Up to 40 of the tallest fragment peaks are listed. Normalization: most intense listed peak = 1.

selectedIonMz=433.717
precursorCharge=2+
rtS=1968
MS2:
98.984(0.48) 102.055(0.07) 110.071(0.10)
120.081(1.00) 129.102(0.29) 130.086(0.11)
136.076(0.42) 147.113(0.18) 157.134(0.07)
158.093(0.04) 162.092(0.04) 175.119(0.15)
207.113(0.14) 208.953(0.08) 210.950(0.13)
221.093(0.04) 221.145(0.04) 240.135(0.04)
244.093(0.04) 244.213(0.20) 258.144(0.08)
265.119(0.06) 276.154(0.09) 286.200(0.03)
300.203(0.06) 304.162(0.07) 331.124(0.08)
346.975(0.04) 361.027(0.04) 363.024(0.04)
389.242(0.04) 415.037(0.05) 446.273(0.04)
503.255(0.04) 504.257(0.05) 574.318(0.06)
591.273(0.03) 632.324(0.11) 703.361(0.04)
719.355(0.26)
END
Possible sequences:
- FSNELEK (99%)
Calculated mass: 865.4181 Da | Explained intensity: 51% | Backbone bonds with an ion: 5 of 6 | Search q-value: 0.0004 | Protein match: Guanine nucleotide exchange factor, putative (EHI_182740, C4LV55) | Location: 465-471 | Taxon: Entamoeba histolytica | Order not shown by the fragments: N3-E4
Peak labels: 120.081 Imm-F | 129.102 y1-H2O+ | 719.355 y6+ | 147.113 y1+ | 207.113 a2+ | 130.086 y1-NH3+ | 632.324 y5+ | 276.154 y2+ | 258.144 y2-H2O+ | 331.124 int(SNE) | 102.055 Imm-E | 389.242 y3+ | 244.093 int(NE) | 591.273 b5+

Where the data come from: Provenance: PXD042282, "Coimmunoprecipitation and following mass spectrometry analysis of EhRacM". The sample material stems from Entamoeba histolytica HM-1:IMSS. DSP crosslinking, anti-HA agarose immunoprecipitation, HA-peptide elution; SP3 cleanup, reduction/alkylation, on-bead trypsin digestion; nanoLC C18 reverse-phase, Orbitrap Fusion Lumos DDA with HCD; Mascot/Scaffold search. Conditions of this sample: strain: HM-1:IMSS; material: trophozoites; genotype: HA-EhRacM overexpression; treatment: DSP crosslinking; medium: BIS medium; extract: anti-HA co-immunoprecipitation eluate. Enzyme: trypsin. Instrument used: Orbitrap Fusion Lumos.